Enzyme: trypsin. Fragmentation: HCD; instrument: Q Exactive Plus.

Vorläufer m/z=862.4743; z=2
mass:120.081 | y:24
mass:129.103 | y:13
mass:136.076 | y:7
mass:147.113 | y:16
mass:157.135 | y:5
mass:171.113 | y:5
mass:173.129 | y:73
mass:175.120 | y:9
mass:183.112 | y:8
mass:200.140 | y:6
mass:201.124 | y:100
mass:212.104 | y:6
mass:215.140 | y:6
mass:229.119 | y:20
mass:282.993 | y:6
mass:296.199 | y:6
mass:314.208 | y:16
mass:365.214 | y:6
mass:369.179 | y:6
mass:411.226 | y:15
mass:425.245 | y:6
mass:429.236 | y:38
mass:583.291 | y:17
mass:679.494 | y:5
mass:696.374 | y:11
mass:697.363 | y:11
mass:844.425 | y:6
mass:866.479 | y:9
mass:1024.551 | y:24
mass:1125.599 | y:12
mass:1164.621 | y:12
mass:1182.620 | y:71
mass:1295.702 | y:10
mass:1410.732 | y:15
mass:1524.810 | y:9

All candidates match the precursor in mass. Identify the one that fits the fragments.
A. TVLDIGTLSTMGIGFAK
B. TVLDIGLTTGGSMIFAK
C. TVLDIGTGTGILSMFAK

It is C, TVLDIGTGTGILSMFAK.

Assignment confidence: 99%
Annotation:
- y1, 147.11
- y5, 583.29
- y6, 696.37
- y8, 866.48
- y10, 1024.55
- y11, 1125.60
- y12, 1182.62
- y13, 1295.70
- y14, 1410.73
- b2, 201.12
- b3, 314.21
- b4, 429.24
- y1-18, 129.10
- y2-18, 200.14
- y14-17^2, 697.36
- b2-18, 183.11
- b3-18, 296.20
- b4-18, 411.23
- a2, 173.13
- int. IG, 171.11
- int. LD, 229.12
- imm F, 120.08